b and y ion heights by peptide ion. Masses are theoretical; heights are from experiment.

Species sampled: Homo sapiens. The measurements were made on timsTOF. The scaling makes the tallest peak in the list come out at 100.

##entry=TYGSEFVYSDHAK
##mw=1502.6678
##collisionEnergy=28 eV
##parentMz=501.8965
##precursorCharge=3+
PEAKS
• pic 218.15 / 10 y2
• pic 265.12 / 23 b2
• pic 279.14 / 36 y5^2
• pic 322.14 / 29 b3
• pic 355.21 / 23 y3
• pic 360.67 / 38 y6^2
• pic 409.17 / 23 b4
• pic 470.24 / 29 y4
• pic 483.74 / 34 y8^2
• pic 538.21 / 37 b5
• pic 548.26 / 33 y9^2
• pic 557.27 / 38 y5
• pic 620.29 / 63 y11^2
• pic 685.28 / 14 b6
• pic 701.82 / 29 y12^2
• pic 720.33 / 100 y6
• pic 819.40 / 15 y7
• pic 966.47 / 27 y8
• pic 1095.51 / 13 y9

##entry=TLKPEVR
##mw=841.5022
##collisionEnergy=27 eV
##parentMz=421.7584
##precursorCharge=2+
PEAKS
• pic 403.23 / 50 y3
• pic 500.28 / 100 y4
• pic 628.38 / 30 y5
• pic 668.40 / 19 b6
• pic 741.46 / 12 y6

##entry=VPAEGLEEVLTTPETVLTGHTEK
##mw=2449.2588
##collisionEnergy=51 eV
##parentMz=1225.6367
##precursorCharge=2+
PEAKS
• pic 514.26 / 49 y4
• pic 567.31 / 83 b6
• pic 571.28 / 41 y5
• pic 884.48 / 100 y8
• pic 924.47 / 45 b9
• pic 1037.55 / 35 b10
• pic 1138.60 / 45 b11
• pic 1211.63 / 49 y11
• pic 1239.65 / 70 b12

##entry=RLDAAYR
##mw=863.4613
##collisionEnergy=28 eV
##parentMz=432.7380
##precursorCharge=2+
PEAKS
• pic 270.19 / 19 b2
• pic 338.18 / 18 y2
• pic 385.22 / 30 b3
• pic 409.22 / 17 y3
• pic 456.26 / 62 b4
• pic 480.26 / 100 y4
• pic 527.29 / 70 b5
• pic 595.28 / 37 y5
• pic 690.36 / 33 b6
• pic 708.37 / 99 y6

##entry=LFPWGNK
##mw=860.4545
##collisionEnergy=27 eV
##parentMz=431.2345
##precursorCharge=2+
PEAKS
• pic 261.16 / 16 b2
• pic 318.18 / 57 y3
• pic 504.26 / 33 y4
• pic 601.31 / 100 y5
• pic 601.31 / 97 b5
• pic 748.38 / 14 y6

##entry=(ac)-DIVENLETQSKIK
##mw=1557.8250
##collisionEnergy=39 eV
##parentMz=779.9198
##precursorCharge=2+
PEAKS
• pic 603.38 / 36 y5
• pic 613.28 / 27 b5
• pic 704.43 / 100 y6
• pic 833.47 / 24 y7
• pic 946.56 / 48 y8
• pic 1299.64 / 32 b11

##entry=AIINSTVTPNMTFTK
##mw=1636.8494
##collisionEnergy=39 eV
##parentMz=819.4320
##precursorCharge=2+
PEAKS
• pic 248.16 / 31 y2
• pic 298.21 / 39 b3
• pic 395.23 / 21 y3
• pic 412.26 / 27 b4
• pic 496.28 / 20 y4
• pic 499.29 / 24 b5
• pic 600.34 / 36 b6
• pic 627.32 / 30 y5
• pic 699.40 / 28 b7
• pic 741.36 / 15 y6
• pic 800.45 / 18 b8
• pic 838.41 / 46 y7
• pic 897.50 / 15 b9
• pic 939.46 / 100 y8
• pic 1038.53 / 27 y9
• pic 1139.58 / 30 y10
• pic 1142.59 / 27 b11
• pic 1226.61 / 30 y11
• pic 1340.65 / 34 y12
• pic 1453.74 / 12 y13

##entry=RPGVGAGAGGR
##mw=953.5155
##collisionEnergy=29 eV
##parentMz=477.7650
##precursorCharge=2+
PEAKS
• pic 289.16 / 100 y3
• pic 417.22 / 53 y5
• pic 644.35 / 51 y8
• pic 666.37 / 22 b8
• pic 701.37 / 28 y9
• pic 723.39 / 40 b9
• pic 780.41 / 19 b10
• pic 798.42 / 27 y10

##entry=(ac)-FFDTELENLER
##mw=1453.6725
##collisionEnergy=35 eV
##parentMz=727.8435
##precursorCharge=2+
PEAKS
• pic 304.16 / 100 y2
• pic 337.15 / 17 b2
• pic 417.25 / 62 y3
• pic 452.18 / 38 b3
• pic 531.29 / 26 y4
• pic 553.23 / 52 b4
• pic 660.33 / 94 y5
• pic 682.27 / 28 b5
• pic 773.42 / 32 y6
• pic 795.36 / 38 b6
• pic 902.46 / 18 y7
• pic 924.40 / 29 b7
• pic 1003.51 / 35 y8
• pic 1038.44 / 53 b8
• pic 1118.53 / 50 y9

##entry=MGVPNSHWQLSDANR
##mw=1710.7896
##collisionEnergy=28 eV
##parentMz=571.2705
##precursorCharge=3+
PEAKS
• pic 288.14 / 43 b3
• pic 360.20 / 76 y3
• pic 385.19 / 91 b4
• pic 475.23 / 35 y4
• pic 562.26 / 52 y5
• pic 563.77 / 77 y9^2
• pic 607.29 / 29 y10^2
• pic 664.31 / 66 y11^2
• pic 675.34 / 29 y6
• pic 712.84 / 59 y12^2
• pic 723.32 / 22 b7
• pic 762.37 / 62 y13^2
• pic 790.88 / 21 y14^2
• pic 803.40 / 90 y7
• pic 989.48 / 100 y8
• pic 1037.46 / 23 b9
• pic 1126.54 / 40 y9